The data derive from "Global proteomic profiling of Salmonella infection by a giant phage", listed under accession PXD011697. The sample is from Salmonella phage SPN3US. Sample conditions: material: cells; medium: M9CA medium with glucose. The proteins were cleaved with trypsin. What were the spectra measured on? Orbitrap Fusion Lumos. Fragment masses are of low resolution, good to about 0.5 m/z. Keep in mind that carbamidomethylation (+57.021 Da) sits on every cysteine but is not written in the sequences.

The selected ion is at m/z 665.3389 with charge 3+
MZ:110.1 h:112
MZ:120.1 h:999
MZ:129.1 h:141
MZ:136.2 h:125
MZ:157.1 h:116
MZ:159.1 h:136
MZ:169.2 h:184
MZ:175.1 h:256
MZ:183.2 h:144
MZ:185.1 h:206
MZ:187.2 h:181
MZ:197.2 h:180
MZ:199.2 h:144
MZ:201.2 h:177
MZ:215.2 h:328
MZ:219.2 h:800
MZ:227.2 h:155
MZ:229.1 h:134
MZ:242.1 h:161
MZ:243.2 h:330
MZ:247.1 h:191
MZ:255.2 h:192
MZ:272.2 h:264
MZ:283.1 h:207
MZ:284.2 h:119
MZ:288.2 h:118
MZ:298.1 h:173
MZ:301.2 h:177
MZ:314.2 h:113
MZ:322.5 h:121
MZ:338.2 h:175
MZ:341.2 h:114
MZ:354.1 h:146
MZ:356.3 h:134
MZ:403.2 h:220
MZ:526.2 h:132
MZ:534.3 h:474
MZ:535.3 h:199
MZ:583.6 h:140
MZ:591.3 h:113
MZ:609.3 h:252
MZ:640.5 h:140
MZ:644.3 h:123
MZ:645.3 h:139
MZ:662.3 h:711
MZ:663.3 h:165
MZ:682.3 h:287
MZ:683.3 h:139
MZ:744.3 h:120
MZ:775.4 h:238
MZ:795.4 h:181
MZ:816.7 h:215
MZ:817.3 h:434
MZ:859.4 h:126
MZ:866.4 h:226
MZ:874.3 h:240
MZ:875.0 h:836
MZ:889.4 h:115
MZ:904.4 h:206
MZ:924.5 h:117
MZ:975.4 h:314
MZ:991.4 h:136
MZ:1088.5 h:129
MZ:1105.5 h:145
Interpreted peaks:
- y1 +R, 175.1
- y2 +P, 272.2
- y3 +M, 403.2
- y4 +M, 534.3
- y5 +Q, 662.3
- y6 +L, 775.4
- y7 +N, 889.4
- y10^2 +VLD, 609.3
- y13^2 +YRP, 817.3
- y15^2 +VD, 924.5
- b2 +FV, 247.1
- b5^2 +DYR, 341.2
- y1-H2O, 157.1
- y5-H2O, 644.3
- b2-H2O, 229.1
- b7-H2O, 859.4
- a2, 219.2
- imm(F), 120.1
- imm(Y), 136.2
- y4+i, 535.3
- y5+i, 663.3
Potential peptides:
1. FVDYRPVLDNLQMMPR, probability 99%
Chemical formula: C89H140N24O24S2
Share of listed intensity explained: 43%
Protein: Lipoprotein (SPN3US_0159, G5DEQ2)
Position in protein: 49-64